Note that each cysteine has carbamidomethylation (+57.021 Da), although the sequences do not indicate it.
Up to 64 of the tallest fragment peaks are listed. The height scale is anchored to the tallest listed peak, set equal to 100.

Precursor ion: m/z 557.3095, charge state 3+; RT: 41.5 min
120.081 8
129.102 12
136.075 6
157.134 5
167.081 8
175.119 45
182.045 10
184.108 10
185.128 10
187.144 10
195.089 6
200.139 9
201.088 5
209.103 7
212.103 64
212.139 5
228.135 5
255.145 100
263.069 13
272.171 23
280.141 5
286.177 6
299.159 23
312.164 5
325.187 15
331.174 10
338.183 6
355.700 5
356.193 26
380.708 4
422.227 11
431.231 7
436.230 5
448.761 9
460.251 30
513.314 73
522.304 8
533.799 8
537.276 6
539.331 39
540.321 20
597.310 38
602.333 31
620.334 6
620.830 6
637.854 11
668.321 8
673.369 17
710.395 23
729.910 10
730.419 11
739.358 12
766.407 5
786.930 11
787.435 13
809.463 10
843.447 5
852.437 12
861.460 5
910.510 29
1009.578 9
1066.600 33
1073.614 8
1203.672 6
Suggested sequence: PNIAAHGVTVLHGLDR
Confidence: 99%
Next best: none found
Modified residues: none | Molecular formula: C73H120N24O21 | Calculated mass: 1668.9060 Da | Precursor error: +0.4 ppm | From protein: Hemoglobin beta embryonic-2 (LOC127373149, A0A1L6V011) | Position in protein: 59-74 | Species: Dicentrarchus labrax | Measured neutral mass: 1668.907 Da | Order not fixed by the main ion series: G13-D15
Interpreted peaks:
175.12 → y1
460.25 → y4
597.31 → y5
299.16 → y5²⁺
710.40 → y6
355.70 → y6²⁺
809.46 → y7
910.51 → y8
1009.58 → y9
1066.60 → y10
533.80 → y10²⁺
602.33 → y11²⁺
637.85 → y12²⁺
673.37 → y13²⁺
729.91 → y14²⁺
786.93 → y15²⁺
212.10 → b2
325.19 → b3
331.17 → b7²⁺
380.71 → b8²⁺
861.46 → b9
431.23 → b9²⁺
1073.61 → b11
843.45 → b9-H2O
422.23 → b9-H2O²⁺
184.11 → a2
157.13 → internal IA-CO
185.13 → internal IA
195.09 → internal HG
200.14 → internal NI-CO
209.10 → internal AH
228.14 → internal NI
280.14 → internal AAH
787.44 → y15²⁺ 13C

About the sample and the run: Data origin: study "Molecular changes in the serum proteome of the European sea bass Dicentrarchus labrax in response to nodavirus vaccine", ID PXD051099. Sample origin: Dicentrarchus labrax. Experimental condition: material: blood serum. Proteolysis: trypsin. The measurements were made on Orbitrap Exploris 480.